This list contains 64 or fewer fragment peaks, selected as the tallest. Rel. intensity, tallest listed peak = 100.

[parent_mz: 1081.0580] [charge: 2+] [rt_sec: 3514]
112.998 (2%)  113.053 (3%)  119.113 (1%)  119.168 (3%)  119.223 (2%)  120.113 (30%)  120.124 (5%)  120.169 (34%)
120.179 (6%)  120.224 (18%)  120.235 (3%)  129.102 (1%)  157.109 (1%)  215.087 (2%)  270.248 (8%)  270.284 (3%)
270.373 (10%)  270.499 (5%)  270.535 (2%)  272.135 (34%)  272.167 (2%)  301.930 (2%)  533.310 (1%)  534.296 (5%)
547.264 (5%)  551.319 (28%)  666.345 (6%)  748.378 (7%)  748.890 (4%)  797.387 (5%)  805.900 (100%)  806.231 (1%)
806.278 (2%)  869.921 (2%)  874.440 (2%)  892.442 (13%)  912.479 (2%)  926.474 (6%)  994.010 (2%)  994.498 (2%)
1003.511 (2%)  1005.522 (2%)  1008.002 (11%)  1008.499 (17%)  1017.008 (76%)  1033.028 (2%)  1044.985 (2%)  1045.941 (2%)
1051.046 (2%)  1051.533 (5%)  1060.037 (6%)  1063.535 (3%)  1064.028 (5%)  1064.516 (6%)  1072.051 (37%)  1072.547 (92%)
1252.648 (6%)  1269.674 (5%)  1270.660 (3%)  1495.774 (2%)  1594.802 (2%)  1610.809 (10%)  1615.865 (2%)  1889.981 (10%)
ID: RDFQPVREQIPEDQLYK (confident)
PTMs: none; Molecular formula: C96H149N27O30; Calculated mass: 2160.0964 Da; Protein: Calcium-transporting ATPase (Atp2b3, Q0VF55); Protein positions: 556-572; Species: Mus musculus; Order not shown by the fragments: R1-D2, F3-Q4, P5-Q9, P11-E12
Explained peaks:
m/z 551.319: y4
m/z 666.345: y5
m/z 892.442: y7
m/z 1005.522: y8
m/z 1889.981: y15
m/z 272.135: b2
m/z 547.264: b4
m/z 1269.674: b10
m/z 1495.774: b12
m/z 748.378: b12 2+
m/z 1610.809: b13
m/z 805.900: b13 2+
m/z 869.921: b14 2+
m/z 926.474: b15 2+
m/z 1008.002: b16 2+
m/z 129.102: y1-H2O
m/z 533.310: y4-H2O
m/z 534.296: y4-NH3
m/z 874.440: y7-H2O
m/z 994.010: y16-H2O 2+
m/z 994.498: y16-NH3 2+
m/z 1252.648: b10-NH3
m/z 797.387: b13-NH3 2+
m/z 1072.051: parent-H2O 2+
m/z 1072.547: parent-NH3 2+
m/z 1008.499: b16 2+ M+1

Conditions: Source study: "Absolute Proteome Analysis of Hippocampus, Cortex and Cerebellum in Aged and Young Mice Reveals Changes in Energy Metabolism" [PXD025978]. Biological source: Mus musculus. Experimental condition: strain: C57BL/10J; extract: SDS lysate, MED FASP LysC and trypsin digest. Cleaved with trypsin. Mass spectrometer: Q Exactive HF. Fragmentation method: HCD.